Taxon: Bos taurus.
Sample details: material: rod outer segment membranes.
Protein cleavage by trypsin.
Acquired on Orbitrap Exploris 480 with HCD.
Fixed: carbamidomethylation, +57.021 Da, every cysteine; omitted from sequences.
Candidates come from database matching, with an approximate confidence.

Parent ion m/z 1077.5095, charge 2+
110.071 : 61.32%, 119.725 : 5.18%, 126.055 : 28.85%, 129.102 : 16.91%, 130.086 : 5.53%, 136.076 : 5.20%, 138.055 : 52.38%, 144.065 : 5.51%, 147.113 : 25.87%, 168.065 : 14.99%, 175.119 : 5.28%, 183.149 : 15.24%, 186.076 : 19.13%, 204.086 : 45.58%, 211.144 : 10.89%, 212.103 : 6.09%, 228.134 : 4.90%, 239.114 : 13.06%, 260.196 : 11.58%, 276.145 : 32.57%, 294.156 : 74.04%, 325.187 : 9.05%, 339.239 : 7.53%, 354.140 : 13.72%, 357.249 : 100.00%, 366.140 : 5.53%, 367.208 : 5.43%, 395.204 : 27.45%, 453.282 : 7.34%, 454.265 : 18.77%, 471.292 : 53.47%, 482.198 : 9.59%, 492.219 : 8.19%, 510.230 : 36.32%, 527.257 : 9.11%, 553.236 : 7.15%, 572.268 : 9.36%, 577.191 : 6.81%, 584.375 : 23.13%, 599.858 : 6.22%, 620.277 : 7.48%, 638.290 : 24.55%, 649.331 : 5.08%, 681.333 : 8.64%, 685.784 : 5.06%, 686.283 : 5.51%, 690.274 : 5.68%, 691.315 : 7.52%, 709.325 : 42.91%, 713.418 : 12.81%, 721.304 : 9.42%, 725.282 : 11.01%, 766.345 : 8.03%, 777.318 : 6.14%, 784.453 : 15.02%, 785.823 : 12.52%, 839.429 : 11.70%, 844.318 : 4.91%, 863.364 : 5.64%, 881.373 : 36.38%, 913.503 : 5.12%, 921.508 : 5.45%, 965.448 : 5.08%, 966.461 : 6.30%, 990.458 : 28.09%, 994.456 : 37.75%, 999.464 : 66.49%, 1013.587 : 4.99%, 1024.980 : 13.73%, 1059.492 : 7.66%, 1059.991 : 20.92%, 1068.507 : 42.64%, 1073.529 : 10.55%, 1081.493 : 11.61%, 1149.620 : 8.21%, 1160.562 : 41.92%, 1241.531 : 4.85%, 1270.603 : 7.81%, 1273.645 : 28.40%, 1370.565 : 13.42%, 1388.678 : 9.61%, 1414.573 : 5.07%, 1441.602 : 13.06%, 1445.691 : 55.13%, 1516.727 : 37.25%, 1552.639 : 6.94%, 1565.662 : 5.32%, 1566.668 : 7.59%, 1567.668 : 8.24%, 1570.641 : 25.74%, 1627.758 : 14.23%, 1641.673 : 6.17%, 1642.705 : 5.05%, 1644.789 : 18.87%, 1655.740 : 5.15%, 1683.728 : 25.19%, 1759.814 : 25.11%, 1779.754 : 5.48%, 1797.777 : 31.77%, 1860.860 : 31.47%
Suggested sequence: GVHTDQAGDISCEAEINPLK
ID confidence: 0.99
Not ruled out: none close
Modifications: only the fixed ones | Backbone bonds with an ion: 18 of 19 | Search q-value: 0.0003 | Protein's organism: Bos taurus | Measured neutral mass: 2153.004 Da | Cleavage: one end was not made by the enzyme | Order not fixed by the main ion series: G1-V2
What each peak is:
| m/z | ion |
|---|---|
| 110.07 | Imm-H |
| 129.10 | a2 |
| 130.09 | y1-NH3 |
| 147.11 | y1 |
| 183.15 | internal PL-CO |
| 211.14 | internal PL |
| 212.10 | internal NP |
| 228.13 | internal IN |
| 239.11 | internal HT |
| 260.20 | y2 |
| 276.15 | b3-H2O |
| 294.16 | b3 |
| 325.19 | internal INP |
| 339.24 | y3-H2O |
| 354.14 | internal HTD |
| 357.25 | y3 |
| 367.21 | a4 |
| 395.20 | b4 |
| 453.28 | y4-H2O |
| 454.27 | y4-NH3 |
| 471.29 | y4 |
| 482.20 | internal HTDQ |
| 492.22 | b5-H2O |
| 510.23 | b5 |
| 572.27 | y10-NH3 2+ |
| 584.38 | y5 |
| 620.28 | b6-H2O |
| 638.29 | b6 |
| 681.33 | a7 |
| 685.78 | b13 2+ |
| 686.28 | b13 2+ M+1 |
| 691.32 | b7-H2O |
| 709.33 | b7 |
| 713.42 | y6 |
| 721.30 | b14 2+ |
| 766.35 | b8 |
| 777.32 | b15-NH3 2+ |
| 784.45 | y7 |
| 785.82 | b15 2+ |
| 863.36 | b9-H2O |
| 881.37 | b9 |
| 913.50 | y8 |
| 966.46 | a10 |
| 990.46 | y18-H2O 2+ |
| 994.46 | b10 |
| 999.46 | y18 2+ |
| 1068.51 | p-H2O 2+ |
| 1073.53 | y9 |
| 1081.49 | b11 |
| 1160.56 | y10 |
| 1241.53 | b12 |
| 1273.65 | y11 |
| 1370.57 | b13 |
| 1388.68 | y12 |
| 1441.60 | b14 |
| 1445.69 | y13 |
| 1516.73 | y14 |
| 1552.64 | b15-H2O |
| 1570.64 | b15 |
| 1627.76 | y15-NH3 |
| 1644.79 | y15 |
| 1655.74 | a16 |
| 1683.73 | b16 |
| 1759.81 | y16 |
| 1779.75 | b17-H2O |
| 1797.78 | b17 |
| 1860.86 | y17 |